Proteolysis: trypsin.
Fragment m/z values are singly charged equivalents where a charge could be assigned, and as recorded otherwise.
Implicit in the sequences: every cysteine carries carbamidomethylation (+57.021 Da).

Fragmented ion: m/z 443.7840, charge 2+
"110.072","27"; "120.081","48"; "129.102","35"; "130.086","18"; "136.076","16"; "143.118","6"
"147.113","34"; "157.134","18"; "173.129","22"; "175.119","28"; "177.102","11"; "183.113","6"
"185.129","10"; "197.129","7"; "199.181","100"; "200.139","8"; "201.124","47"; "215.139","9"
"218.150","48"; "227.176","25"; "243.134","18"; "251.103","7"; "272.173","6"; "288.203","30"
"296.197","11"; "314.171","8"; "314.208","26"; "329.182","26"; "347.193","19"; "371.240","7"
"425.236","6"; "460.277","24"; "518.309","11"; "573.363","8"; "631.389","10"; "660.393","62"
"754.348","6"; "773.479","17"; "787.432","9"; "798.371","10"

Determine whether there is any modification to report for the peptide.
No.

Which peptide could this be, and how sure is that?
LLSLLEAK
Probability: 99%

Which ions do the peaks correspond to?
147.11 = y1 +K | 218.15 = y2 +A | 347.19 = y3 +E | 460.28 = y4 +L | 573.36 = y5 +L | 660.39 = y6 +S | 773.48 = y7 +L | 227.18 = b2 +LL | 314.21 = b3 +S | 129.10 = y1-H2O | 130.09 = y1-NH3 | 200.14 = y2-H2O | 201.12 = y2-NH3 | 329.18 = y3-H2O | 296.20 = b3-H2O | 199.18 = a2 | 215.14 = internal LE-CO | 243.13 = internal LE | 314.17 = internal LEA

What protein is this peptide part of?
BolA-like protein K11H12.1 (LOC118268280, A0A9R0D3D5, Spodoptera frugiperda), residues 34 to 41.

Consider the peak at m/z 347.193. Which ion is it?
m/z 347.193 is y3: the last 3 residues (EAK), charge 1+.